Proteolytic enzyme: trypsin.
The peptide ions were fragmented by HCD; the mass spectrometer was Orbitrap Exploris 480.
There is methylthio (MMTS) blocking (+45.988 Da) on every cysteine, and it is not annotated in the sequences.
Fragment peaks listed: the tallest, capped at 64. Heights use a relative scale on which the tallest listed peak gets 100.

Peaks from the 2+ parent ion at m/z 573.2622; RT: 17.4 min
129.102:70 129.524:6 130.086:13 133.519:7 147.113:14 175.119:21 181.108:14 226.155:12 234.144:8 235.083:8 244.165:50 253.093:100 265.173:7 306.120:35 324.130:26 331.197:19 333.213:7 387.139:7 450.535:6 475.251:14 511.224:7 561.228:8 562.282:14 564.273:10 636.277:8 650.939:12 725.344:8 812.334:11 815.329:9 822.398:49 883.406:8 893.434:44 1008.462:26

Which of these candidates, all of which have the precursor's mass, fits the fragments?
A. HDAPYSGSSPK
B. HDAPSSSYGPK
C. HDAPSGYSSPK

The answer is A. Per candidate, the matched b and y ions number 12 for A, 8 for B and 10 for C.

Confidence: 0.99
Annotated peaks:
  147.11 y1
  244.17 y2
  331.20 y3
  475.25 y5
  562.28 y6
  725.34 y7
  822.40 y8
  893.43 y9
  1008.46 y10
  253.09 b2
  324.13 b3
  815.33 b8
  129.10 y1-H2O
  130.09 y1-NH3
  226.16 y2-H2O
  235.08 b2-H2O
  306.12 b3-H2O